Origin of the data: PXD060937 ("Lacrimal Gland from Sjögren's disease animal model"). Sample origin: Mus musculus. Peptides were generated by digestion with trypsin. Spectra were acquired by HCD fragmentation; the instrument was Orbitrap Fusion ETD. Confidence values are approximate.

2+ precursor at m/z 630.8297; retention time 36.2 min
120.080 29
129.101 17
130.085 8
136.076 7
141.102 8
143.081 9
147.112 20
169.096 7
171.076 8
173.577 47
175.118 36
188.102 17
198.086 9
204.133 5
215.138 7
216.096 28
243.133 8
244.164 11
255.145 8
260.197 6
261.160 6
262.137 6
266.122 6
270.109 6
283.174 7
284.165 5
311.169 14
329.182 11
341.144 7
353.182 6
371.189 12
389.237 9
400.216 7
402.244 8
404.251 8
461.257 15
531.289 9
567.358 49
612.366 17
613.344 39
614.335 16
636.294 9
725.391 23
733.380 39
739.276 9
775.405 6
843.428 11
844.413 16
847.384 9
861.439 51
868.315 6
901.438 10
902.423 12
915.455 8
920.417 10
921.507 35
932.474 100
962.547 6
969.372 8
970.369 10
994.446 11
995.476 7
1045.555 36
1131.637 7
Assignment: NTLAQTTENLR (0.99)
Molecular formula: C51H89N17O20 | Explained intensity: 41% | Backbone bonds with an ion: 7 of 10 | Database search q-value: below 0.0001 | Source protein: Desmoplakin (Dsp, E9Q557) | Species: Mus musculus | Precursor neutral mass: 1259.645 Da | Stretches of unproven order: N1-T2, N9-L10
Fragment ions:
175.118 → y1
402.244 → y3
531.289 → y4
733.380 → y6
861.439 → y7
932.474 → y8
1045.555 → y9
216.096 → b2
329.182 → b3
400.216 → b4
843.428 → y7-H2O
844.413 → y7-NH3
915.455 → y8-NH3
198.086 → b2-H2O
311.169 → b3-H2O
188.102 → a2
215.138 → int. TL